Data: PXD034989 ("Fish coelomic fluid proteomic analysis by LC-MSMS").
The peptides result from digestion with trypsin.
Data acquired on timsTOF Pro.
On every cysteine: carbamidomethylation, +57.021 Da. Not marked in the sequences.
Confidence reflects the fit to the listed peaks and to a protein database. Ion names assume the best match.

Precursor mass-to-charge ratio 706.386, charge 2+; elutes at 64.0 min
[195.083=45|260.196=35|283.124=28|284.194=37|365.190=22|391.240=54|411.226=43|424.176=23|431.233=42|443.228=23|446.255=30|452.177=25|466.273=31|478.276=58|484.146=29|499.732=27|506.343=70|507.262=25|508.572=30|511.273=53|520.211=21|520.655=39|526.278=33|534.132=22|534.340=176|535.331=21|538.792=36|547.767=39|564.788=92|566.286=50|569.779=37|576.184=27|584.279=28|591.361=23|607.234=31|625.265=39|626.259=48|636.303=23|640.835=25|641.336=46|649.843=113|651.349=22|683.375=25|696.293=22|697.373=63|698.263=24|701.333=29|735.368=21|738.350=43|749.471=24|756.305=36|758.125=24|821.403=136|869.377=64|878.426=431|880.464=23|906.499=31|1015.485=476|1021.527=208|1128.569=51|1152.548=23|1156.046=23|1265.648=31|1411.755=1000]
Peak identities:
260.196: y(2)
391.240: y(3)
821.403: y(7)
878.426: y(8)
1015.485: y(9)
1128.569: y(10)
564.788: y(10)(2+)
649.843: y(12)(2+)
284.194: b(3)
534.340: b(5)
591.361: b(6)
906.499: b(9)
1021.527: b(10)
511.273: b(10)(2+)
1265.648: b(12)
499.732: y(9)-NH3(2+)
640.835: y(12)-H2O(2+)
641.336: y(12)-NH3(2+)
506.343: a(5)
697.373: parent-H2O(2+)
1411.755: parent
Leading candidate: IGILHGSVEDMLK (99%)
PTMs: none | Elemental formula: C62H106N16O19S | Intensity explained: 70% | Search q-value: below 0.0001 | Residues the ladder does not order: G2-I3, S7-E9